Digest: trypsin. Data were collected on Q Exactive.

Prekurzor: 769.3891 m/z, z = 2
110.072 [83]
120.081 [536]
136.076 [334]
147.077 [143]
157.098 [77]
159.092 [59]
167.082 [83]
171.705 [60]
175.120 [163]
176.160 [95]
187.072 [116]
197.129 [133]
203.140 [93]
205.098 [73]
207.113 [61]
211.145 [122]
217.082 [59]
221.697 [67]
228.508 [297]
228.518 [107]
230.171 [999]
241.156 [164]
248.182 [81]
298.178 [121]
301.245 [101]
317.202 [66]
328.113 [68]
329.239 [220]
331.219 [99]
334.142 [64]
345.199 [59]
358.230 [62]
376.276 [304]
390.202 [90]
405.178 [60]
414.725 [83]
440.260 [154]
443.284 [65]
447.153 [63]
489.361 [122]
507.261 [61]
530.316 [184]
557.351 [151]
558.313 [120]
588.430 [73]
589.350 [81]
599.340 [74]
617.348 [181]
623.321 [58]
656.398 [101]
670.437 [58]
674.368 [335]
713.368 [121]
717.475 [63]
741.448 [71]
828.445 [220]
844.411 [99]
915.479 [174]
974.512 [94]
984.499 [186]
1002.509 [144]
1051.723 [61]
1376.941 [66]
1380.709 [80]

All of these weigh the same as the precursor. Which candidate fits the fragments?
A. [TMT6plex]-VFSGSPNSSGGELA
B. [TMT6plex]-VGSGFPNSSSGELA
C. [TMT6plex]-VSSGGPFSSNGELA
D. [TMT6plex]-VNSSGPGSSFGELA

Option D, [TMT6plex]-VNSSGPGSSFGELA.

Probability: 0.99
Fragment assignments: 120.08 [imm F] | 203.14 [y2+] | 230.17 [tag ion] | 301.25 [a1+] | 329.24 [b1+] | 334.14 [internal-FGE] | 443.28 [b2+] | 530.32 [b3+] | 589.35 [a4+] | 599.34 [b4-H2O+] | 617.35 [b4+] | 674.37 [b5+] | 828.45 [b7+] | 915.48 [b8+] | 974.51 [a9+] | 984.50 [b9-H2O+] | 1002.51 [b9+]